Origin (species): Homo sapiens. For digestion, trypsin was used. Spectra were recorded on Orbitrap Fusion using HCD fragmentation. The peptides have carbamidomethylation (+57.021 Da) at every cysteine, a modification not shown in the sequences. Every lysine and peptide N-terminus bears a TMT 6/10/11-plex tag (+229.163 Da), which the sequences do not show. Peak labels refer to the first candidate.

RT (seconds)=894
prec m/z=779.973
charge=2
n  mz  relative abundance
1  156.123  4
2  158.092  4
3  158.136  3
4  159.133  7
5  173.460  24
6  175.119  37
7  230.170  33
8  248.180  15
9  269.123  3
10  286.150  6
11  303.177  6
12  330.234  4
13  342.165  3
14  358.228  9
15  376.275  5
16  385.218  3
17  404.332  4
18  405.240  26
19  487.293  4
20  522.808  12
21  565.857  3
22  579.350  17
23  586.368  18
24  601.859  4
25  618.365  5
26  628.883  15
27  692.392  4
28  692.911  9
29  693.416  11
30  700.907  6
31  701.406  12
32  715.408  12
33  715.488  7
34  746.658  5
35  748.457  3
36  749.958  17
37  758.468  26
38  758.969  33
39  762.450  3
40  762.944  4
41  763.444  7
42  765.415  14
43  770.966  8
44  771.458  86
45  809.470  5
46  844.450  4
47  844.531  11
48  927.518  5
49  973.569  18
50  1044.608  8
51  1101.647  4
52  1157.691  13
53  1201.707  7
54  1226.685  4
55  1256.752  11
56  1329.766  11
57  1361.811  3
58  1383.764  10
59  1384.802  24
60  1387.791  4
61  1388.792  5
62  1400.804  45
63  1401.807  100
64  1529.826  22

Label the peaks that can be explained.
175.12: y_1 +R, 303.18: y_2 +Q, 586.37: y_5 +ALV, 715.41: y_6 +E, 844.45: y_7 +E, 1201.71: y_8 +K, 358.23: b_1 +Q, 715.49: b_2 +K, 844.53: b_3 +E, 973.57: b_4 +E, 487.29: b_4++, 1044.61: b_5 +A, 522.81: b_5++, 1157.69: b_6 +L, 579.35: b_6++, 1256.75: b_7 +V, 628.88: b_7++, 1384.80: b_8 +Q, 692.91: b_8++, 158.09: y_1-NH3, 286.15: y_2-NH3, 385.22: y_3-NH3, 330.23: a_1, 770.97: precursor-H2O++, 771.46: precursor-NH3++, 230.17: cleaved tag, 693.42: b_8++ M+1

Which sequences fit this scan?
QKEEALVQR (99%)

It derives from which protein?
Hsp90 co-chaperone Cdc37-like 1 (CDC37L1, Q7L3B6), residues 112 to 120.